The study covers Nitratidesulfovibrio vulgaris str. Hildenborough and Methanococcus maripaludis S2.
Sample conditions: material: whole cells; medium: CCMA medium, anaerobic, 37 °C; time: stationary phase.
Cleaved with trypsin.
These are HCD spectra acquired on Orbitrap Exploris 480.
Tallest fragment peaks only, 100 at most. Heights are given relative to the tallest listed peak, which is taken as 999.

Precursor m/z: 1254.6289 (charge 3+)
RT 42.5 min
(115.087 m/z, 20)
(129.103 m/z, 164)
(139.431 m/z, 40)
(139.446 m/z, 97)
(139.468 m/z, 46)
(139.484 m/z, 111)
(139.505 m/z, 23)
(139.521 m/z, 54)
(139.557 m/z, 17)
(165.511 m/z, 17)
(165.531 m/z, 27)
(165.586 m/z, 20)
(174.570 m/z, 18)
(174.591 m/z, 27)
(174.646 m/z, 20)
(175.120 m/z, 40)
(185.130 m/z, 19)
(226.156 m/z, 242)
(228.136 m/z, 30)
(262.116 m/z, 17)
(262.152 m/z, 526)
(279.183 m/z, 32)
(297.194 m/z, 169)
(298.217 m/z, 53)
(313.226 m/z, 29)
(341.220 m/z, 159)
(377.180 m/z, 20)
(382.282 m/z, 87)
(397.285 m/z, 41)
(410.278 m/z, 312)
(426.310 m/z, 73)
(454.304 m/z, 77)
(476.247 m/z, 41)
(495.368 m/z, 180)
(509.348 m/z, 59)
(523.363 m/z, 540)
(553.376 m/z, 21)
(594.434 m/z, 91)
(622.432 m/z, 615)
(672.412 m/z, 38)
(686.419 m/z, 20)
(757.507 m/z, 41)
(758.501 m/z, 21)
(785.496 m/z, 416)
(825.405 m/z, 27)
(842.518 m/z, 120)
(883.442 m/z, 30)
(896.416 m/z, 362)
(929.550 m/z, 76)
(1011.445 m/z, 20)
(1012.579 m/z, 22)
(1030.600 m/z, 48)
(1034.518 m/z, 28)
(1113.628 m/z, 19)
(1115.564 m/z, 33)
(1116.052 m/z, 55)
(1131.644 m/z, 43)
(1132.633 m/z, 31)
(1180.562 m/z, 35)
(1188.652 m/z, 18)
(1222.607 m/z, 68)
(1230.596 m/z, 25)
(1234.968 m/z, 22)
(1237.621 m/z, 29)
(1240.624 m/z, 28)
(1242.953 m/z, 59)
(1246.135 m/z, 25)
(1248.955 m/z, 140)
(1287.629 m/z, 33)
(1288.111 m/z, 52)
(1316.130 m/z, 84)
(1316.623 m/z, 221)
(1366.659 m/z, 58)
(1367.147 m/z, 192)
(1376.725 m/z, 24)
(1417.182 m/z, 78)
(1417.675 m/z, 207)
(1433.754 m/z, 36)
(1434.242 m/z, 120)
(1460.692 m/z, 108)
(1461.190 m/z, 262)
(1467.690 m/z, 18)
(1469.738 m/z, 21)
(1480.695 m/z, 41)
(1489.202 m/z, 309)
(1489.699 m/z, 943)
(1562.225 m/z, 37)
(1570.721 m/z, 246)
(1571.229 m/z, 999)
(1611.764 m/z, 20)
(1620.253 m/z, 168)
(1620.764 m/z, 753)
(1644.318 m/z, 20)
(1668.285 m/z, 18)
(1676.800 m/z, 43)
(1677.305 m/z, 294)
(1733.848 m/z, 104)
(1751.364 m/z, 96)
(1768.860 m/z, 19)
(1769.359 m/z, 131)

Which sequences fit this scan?
#1 PKALIVYGSTTGNTEYTAETIARELADAGYEVDSR (confidence 0.99)

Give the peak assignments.
y1: 175.120
AL internal: 185.130
b2: 226.156
y2: 262.152
b3-H2O: 279.183
b3: 297.194
ALI internal: 298.217
KAL internal: 313.226
y3: 377.180
a4: 382.282
ALIV internal: 397.285
b4: 410.278
KALI internal: 426.310
y4: 476.247
a5: 495.368
b5: 523.363
a6: 594.434
b6: 622.432
b7: 785.496
b8: 842.518
y16++: 883.442
y8: 896.416
b9: 929.550
y9: 1011.445
b10-H2O: 1012.579
b10: 1030.600
b11-H2O: 1113.628
b11: 1131.644
y22++: 1230.596
precursor-NH3+++: 1248.955
y24++: 1316.130
y24++ iso1: 1316.623
y26++: 1417.182
y26++ iso1: 1417.675
y27++: 1460.692
y27++ iso1: 1461.190
y13: 1480.695
y28++: 1489.202
y28++ iso1: 1489.699
y29-NH3++: 1562.225
y29++: 1570.721
y30-NH3++: 1611.764
y30++: 1620.253
y31-NH3++: 1668.285
y31++: 1676.800
y33++: 1768.860

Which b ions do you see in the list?
b2, b3, b4, b5, b6, b7, b8, b9, b10 and b11.

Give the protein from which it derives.
Flavodoxin (DVU_2680, P00323, Nitratidesulfovibrio vulgaris), residues 2 to 36.

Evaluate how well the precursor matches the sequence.
A theoretical m/z of 1254.6217 puts the error at +5.8 ppm.